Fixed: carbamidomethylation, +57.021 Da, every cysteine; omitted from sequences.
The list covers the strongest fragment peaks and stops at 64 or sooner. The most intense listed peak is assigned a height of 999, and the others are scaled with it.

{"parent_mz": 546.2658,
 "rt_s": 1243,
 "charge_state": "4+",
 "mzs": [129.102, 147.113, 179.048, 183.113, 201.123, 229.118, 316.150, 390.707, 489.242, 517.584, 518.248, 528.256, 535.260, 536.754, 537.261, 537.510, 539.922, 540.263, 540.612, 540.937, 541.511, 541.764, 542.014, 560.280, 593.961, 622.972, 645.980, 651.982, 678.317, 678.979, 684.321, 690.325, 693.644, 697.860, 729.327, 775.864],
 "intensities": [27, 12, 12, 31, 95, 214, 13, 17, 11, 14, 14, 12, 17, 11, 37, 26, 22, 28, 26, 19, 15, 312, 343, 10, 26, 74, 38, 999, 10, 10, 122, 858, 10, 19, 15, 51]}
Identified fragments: 129.102 -> y1-18, 147.113 -> y1, 201.123 -> a2, 229.118 -> b2, 316.150 -> b3, 390.707 -> y6^2+, 489.242 -> y16^4+, 517.584 -> y12^3+, 541.764 -> prec-18^4+, 542.014 -> prec-17^4+, 560.280 -> y13^3+, 593.961 -> y14^3+, 622.972 -> y15^3+, 651.982 -> y16^3+, 690.325 -> y17^3+, 775.864 -> y12^2+
Sequence: IDSSTKPCPQCKHFTTFK
Estimated probability: 90%
Modified residues: only the fixed ones | Formula: C95H148N26O29S2 | Error: -0.3 ppm | Bond coverage: 8 of 17 | Observed mass: 2181.034 Da

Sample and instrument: Sample details: run type: standard. Fragmented using HCD. Origin: chemical peptide synthesis.